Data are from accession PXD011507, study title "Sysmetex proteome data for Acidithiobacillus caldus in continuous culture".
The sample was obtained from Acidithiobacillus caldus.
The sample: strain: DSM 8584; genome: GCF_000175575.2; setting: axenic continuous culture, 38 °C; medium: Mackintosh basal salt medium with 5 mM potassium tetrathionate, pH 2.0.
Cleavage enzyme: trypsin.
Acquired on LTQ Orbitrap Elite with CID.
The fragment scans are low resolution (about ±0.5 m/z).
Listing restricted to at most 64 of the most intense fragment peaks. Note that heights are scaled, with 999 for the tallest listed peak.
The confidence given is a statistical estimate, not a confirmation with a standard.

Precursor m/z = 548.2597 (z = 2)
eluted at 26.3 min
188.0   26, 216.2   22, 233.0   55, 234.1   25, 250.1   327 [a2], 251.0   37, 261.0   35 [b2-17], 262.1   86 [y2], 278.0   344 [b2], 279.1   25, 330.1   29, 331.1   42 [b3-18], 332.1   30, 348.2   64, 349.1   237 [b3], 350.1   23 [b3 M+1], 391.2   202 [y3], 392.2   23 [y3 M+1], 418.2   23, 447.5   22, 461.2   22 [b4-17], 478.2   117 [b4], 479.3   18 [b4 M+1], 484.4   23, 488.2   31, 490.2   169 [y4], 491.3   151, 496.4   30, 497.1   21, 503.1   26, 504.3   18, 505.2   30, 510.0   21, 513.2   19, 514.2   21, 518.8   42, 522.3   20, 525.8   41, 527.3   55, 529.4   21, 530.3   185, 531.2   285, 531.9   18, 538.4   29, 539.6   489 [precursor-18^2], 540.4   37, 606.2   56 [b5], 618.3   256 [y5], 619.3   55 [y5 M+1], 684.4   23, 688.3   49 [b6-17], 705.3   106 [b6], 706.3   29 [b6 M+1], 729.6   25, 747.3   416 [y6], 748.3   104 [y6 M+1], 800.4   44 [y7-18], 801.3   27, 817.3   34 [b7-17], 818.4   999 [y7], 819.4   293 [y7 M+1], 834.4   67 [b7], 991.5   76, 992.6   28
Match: NYAEQVESR, 99%
Modifications: none
Chemical formula: C45H70N14O18
Monoisotopic mass: 1094.4993 Da
Error: +5.1 ppm
Matched intensity: 74%
Protein: DNA gyrase subunit B (gyrB, A0A1E7YJ33)
Residues: 689-697
Neutral mass: 1094.505 Da
Residues the ladder does not order: N1-Y2, S8-R9